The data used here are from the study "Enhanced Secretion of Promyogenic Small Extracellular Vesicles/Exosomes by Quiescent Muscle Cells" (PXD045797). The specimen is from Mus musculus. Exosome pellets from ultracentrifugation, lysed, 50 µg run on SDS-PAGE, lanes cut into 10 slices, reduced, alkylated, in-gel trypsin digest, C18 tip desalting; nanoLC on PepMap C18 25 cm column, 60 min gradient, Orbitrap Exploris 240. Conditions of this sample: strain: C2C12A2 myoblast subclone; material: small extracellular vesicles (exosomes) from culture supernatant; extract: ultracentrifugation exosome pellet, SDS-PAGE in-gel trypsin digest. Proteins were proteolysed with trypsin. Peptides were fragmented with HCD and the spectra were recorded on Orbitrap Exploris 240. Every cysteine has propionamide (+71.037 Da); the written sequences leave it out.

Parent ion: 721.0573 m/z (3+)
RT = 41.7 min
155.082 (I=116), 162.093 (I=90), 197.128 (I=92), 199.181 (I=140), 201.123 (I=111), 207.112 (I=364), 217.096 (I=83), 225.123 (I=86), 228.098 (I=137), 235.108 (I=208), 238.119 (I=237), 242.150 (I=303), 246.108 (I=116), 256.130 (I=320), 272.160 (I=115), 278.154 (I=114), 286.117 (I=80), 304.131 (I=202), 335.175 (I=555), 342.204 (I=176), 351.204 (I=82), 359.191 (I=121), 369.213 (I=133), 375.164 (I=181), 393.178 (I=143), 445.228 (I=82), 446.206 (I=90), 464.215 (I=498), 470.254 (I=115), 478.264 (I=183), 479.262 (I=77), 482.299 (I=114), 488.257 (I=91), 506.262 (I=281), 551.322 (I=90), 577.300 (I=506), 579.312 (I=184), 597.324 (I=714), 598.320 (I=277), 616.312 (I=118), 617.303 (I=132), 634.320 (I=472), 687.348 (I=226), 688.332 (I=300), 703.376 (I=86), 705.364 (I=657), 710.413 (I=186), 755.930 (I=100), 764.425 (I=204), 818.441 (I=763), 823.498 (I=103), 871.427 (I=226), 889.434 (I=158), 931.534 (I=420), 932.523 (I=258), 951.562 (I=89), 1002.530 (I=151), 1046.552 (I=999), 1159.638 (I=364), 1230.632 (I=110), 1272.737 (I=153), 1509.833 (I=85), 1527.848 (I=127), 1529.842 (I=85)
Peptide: FSSALQPGTLLDLLQIEGMK
Probability correct: 0.99
Molecular formula: C97H161N23O30S
Monoisotopic mass: 2160.1500 Da
Matched intensity: 83%
Backbone bonds with an ion: 14 of 19
Taxon: Mus musculus
Precursor neutral mass: 2160.150 Da
Order not shown by the fragments: F1-S2, S3-A4, P7-T9, M19-K20
Matched peaks:
155.082 (I=116) int. PG, 162.093 (I=90) n/a, 197.128 (I=92) n/a, 199.181 (I=140) n/a, 201.123 (I=111) n/a, 207.112 (I=364) a2, 217.096 (I=83) b2-H2O, 225.123 (I=86) n/a, 228.098 (I=137) int. SSA-H2O, 235.108 (I=208) b2, 238.119 (I=237) int. PGT-H2O, 242.150 (I=303) int. LQ, 246.108 (I=116) int. SSA, 256.130 (I=320) int. PGT, 272.160 (I=115) int. SAL, 278.154 (I=114) y2, 286.117 (I=80) n/a, 304.131 (I=202) b3-H2O, 335.175 (I=555) y3, 342.204 (I=176) int. LLD, 351.204 (I=82) n/a, 359.191 (I=121) int. SSAL, 369.213 (I=133) int. PGTL, 375.164 (I=181) b4-H2O, 393.178 (I=143) b4, 445.228 (I=82) n/a, 446.206 (I=90) y4-H2O, 464.215 (I=498) y4, 470.254 (I=115) n/a, 478.264 (I=183) a5, 479.262 (I=77) n/a, 482.299 (I=114) int. PGTLL, 488.257 (I=91) b5-H2O, 506.262 (I=281) b5, 551.322 (I=90) n/a, 577.300 (I=506) y5, 579.312 (I=184) n/a, 597.324 (I=714) int. PGTLLD, 598.320 (I=277) n/a, 616.312 (I=118) b6-H2O, 617.303 (I=132) b6-NH3, 634.320 (I=472) b6, 687.348 (I=226) y6-H2O, 688.332 (I=300) y6-NH3, 703.376 (I=86) n/a, 705.364 (I=657) y6, 710.413 (I=186) n/a, 755.930 (I=100) n/a, 764.425 (I=204) y14^2, 818.441 (I=763) y7, 823.498 (I=103) n/a, 871.427 (I=226) b9-H2O, 889.434 (I=158) b9, 931.534 (I=420) y8, 932.523 (I=258) n/a, 951.562 (I=89) n/a, 1002.530 (I=151) b10, 1046.552 (I=999) y9, 1159.638 (I=364) y10, 1230.632 (I=110) b12, 1272.737 (I=153) y11, 1509.833 (I=85) y14-H2O, 1527.848 (I=127) y14, 1529.842 (I=85) n/a